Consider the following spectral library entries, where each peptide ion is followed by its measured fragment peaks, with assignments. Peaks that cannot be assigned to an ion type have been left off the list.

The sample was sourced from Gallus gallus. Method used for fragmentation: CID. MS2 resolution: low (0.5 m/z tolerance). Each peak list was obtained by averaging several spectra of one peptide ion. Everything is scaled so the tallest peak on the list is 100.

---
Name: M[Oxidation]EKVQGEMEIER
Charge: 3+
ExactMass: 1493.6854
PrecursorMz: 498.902
mz_values: [403.9, 689.3, 487.4, 546.4, 409.3, 690.3, 610.3, 432.3, 345.3, 632.3, 806.2, 661.2, 405.2, 547.3, 807.3, 175.0, 633.3]
intensity_values: [100, 96, 64, 37, 34, 23, 18, 14, 13, 13, 11, 9, 5, 4, 3, 3, 3]
ann: ["y6^2", "b6", "y8-H2O^2 or b4-NH3", "y4", "b7^2", "b6 iso1", "y10^2", "y7^2", "b6^2", "b5", "y6", "b11^2", "b3", "y4 iso1", "y6 iso1", "y1", "b5 iso1"]
Match confidence: near certain

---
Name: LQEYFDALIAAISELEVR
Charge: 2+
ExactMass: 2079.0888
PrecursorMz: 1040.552
mz_values: [732.4, 987.6, 916.5, 1348.5, 845.5, 1100.6, 1235.4, 1164.4, 1093.4, 980.3, 645.4, 988.6, 1435.5, 1349.5, 1905.8, 1677.6, 1213.7, 1806.7, 733.5, 917.6, 1236.4, 1546.6, 516.4, 1101.7, 1906.8, 1165.4, 1564.5, 1399.7, 403.3, 1094.4, 846.5, 1284.7, 1436.5, 1678.6, 1807.7, 981.4, 1075.4, 867.3, 1146.4, 1417.4, 1214.7, 963.3, 962.3, 1565.5, 1838.9, 796.3, 646.4, 1217.3, 1709.8, 1330.5, 1400.8, 1285.8, 850.2]
intensity_values: [100, 98, 73, 63, 51, 50, 47, 41, 38, 30, 29, 22, 22, 21, 21, 19, 18, 16, 15, 15, 15, 15, 14, 13, 13, 12, 11, 11, 10, 10, 10, 10, 9, 9, 9, 8, 7, 7, 6, 6, 6, 6, 5, 5, 5, 5, 5, 4, 4, 4, 4, 4, 3]
ann: ["y6", "y9", "y8", "b12", "y7", "y10", "b11", "b10", "b9", "b8", "y5", "y9 iso1", "b13", "b12 iso1", "b17", "b15", "y11", "b16", "y6 iso1", "y8 iso1", "b11 iso1", "y14 or b14-H2O", "y4", "y10 iso1", "b17 iso1", "b10 iso1", "b14", "y13", "y3", "b9 iso1", "y7 iso1", "y12", "b13 iso1", "b15 iso1", "b16 iso1", "b8 iso1", "b9-H2O", "b7", "b10-H2O", "b13-H2O", "y11 iso1", "b8-NH3", "b8-H2O", "b14 iso1", "y16", "b6", "y5 iso1", "b11-H2O", "y15", "b12-H2O", "y13 iso1", "y12 iso1", "b7-NH3"]
Match confidence: near certain